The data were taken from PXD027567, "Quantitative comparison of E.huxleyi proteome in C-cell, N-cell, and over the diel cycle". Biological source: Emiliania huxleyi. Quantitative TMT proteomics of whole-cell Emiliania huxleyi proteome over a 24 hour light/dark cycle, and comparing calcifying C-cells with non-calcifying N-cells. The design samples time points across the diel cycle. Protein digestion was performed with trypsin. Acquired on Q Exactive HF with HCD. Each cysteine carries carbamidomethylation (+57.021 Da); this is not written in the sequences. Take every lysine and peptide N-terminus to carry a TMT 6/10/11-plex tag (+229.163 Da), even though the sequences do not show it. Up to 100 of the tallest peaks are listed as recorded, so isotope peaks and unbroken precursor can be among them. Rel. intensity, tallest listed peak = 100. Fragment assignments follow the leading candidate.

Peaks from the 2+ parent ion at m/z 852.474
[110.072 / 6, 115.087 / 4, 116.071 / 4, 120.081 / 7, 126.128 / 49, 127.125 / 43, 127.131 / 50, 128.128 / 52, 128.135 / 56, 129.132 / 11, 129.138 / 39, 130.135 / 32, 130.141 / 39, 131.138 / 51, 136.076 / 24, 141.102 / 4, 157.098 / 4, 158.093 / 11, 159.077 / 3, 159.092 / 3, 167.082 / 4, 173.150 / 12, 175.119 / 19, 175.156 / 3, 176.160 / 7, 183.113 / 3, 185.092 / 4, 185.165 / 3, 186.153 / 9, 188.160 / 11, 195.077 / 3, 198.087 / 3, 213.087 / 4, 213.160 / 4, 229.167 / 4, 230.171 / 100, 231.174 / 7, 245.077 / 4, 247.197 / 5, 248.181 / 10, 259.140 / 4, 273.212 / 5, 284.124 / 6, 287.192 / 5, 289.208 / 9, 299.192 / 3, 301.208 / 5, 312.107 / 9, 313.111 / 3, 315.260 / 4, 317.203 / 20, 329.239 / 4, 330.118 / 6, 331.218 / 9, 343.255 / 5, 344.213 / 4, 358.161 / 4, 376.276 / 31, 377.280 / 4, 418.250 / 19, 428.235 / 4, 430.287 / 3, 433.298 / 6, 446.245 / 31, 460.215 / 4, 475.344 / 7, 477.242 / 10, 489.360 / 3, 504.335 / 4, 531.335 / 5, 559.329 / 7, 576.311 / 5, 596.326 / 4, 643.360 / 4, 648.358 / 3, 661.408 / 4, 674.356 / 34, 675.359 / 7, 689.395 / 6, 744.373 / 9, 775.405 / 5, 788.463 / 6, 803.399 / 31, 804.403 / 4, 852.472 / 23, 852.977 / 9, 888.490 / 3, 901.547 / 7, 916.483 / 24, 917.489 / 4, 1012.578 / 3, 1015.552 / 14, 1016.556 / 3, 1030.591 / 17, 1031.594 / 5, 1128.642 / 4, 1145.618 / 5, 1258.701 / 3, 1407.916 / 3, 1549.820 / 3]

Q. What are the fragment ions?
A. 126.128: reporter | 127.125: reporter | 127.131: reporter | 128.128: reporter | 128.135: reporter | 129.132: reporter | 129.138: reporter | 130.135: reporter | 130.141: reporter | 131.138: reporter | 157.098: int(VG) | 158.093: y1-NH3 | 175.119: y1 | 185.165: int(IV-CO) | 213.160: int(IV) | 230.171: intact tag | 231.174: intact tag M+1 | 245.077: int(DE) | 259.140: y2-NH3 | 289.208: a1 | 317.203: b1 | 358.161: int(EID) | 418.250: a2 | 428.235: b2-H2O | 446.245: b2 | 460.215: y5-NH3 | 477.242: y5 | 531.335: a3 | 559.329: b3 | 576.311: y6 | 674.356: b4 | 675.359: b4 M+1 | 689.395: y7 | 775.405: a5 | 788.463: y8 | 803.399: b5 | 804.403: b5 M+1 | 852.472: precursor++ | 852.977: precursor++ M+1 | 888.490: a6 | 901.547: y9 | 916.483: b6 | 917.489: b6 M+1 | 1012.578: y10-H2O | 1015.552: b7 | 1016.556: b7 M+1 | 1030.591: y10 | 1031.594: y10 M+1 | 1128.642: b8 | 1145.618: y11 | 1258.701: y12

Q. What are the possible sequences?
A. SEIDEIVLVGGSTR
Reliability: 99%

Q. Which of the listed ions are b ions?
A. b1, b2, b3, b4, b5, b6, b7 and b8.